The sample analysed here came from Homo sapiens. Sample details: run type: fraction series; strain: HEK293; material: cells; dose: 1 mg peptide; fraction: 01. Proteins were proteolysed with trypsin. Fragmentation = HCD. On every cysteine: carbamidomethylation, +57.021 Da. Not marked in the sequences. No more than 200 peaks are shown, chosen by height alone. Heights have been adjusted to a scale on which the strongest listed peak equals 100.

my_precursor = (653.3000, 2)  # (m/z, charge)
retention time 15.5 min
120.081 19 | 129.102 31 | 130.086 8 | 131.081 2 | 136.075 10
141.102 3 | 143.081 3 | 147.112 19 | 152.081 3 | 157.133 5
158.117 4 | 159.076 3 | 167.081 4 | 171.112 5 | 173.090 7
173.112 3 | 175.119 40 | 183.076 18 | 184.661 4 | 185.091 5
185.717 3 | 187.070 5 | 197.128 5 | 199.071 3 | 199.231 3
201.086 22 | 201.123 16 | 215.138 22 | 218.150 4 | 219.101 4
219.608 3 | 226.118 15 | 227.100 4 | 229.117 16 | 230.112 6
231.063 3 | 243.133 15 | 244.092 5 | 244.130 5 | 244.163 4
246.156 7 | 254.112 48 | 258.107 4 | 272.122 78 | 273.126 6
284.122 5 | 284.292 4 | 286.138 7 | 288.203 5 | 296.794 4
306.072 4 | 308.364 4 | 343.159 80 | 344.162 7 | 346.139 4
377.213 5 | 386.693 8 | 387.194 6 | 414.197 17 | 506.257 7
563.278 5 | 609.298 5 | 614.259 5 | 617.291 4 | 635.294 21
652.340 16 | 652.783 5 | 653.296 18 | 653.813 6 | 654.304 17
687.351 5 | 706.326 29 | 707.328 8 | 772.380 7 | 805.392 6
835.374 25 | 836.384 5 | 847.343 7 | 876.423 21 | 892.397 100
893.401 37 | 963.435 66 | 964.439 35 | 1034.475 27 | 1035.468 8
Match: (+42.01)-ASAAAGEAEETTR [strong]
Modified residues: acetylation on the N-terminus | Formula: C51H84N16O24 | Source protein: Myb-related transcription factor, partner of profilin (MYPOP, Q86VE0) | Position in protein: 2-14 | Precursor neutral mass: 1304.585 Da | Residues whose order the peaks leave open: A1-S2
Fragment annotation:
int SA-CO 131.081
int AA 143.081
int SA 159.076
a2 173.090
y1 175.119
b2-H2O 183.076
int GE 187.070
b2 201.086
int SAA 230.112
a3 244.130
b3-H2O 254.112
int AGE 258.107
b3 272.122
b3 isotope 273.126
b4 343.159
b4 isotope 344.162
y3 377.213
b5 414.197
y4 506.257
y5-H2O 617.291
y5 635.294
prec++ 653.296
y6 706.326
y6 isotope 707.328
y7 835.374
y7 isotope 836.384
y8 892.397
y8 isotope 893.401
y9 963.435
y9 isotope 964.439
y10 1034.475